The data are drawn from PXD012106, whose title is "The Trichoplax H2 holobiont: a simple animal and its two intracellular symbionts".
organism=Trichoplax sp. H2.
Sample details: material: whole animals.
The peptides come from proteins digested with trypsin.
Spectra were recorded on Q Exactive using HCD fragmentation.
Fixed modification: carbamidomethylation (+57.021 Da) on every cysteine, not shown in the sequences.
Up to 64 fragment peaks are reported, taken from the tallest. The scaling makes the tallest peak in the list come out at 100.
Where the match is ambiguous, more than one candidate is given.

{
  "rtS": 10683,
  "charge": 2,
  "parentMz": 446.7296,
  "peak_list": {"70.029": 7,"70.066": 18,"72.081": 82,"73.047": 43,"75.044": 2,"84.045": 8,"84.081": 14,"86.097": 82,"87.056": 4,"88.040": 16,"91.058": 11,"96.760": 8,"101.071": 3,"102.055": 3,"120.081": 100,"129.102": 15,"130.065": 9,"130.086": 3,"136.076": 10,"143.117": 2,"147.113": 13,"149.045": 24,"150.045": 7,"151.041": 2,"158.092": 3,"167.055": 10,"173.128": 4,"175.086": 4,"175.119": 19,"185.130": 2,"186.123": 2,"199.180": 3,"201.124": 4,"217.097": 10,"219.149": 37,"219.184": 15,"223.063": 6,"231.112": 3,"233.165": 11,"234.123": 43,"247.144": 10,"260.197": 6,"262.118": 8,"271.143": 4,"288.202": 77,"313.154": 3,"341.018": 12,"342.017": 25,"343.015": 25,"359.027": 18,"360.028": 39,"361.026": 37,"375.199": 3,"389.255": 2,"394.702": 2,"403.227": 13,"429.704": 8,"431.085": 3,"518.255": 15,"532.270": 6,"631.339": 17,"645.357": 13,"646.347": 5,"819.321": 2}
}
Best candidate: NFLDDIR [99%]
Mods: none | Molecular formula: C39H61N11O13 | Calculated monoisotopic mass: 891.4450 Da | Explained intensity: 39% | Bonds covered: 5 of 6 | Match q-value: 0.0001 | Source protein: Hepatocyte growth factor-regulated tyrosine kinase substrate (TRIADDRAFT_20773, B3RN18) | Location: 100-106 | Neutral mass: 891.445 Da | Stretches of unproven order: N1-F2
What each peak is: {"imm(L/I)": 86.097, "a1": 87.056, "imm(D)": 88.040, "imm(F)": 120.081, "y1-17": 158.092, "y1": 175.119, "a2": 234.123, "b2": 262.118, "y2": 288.202, "b3": 375.199, "y3": 403.227, "y4": 518.255, "y5": 631.339}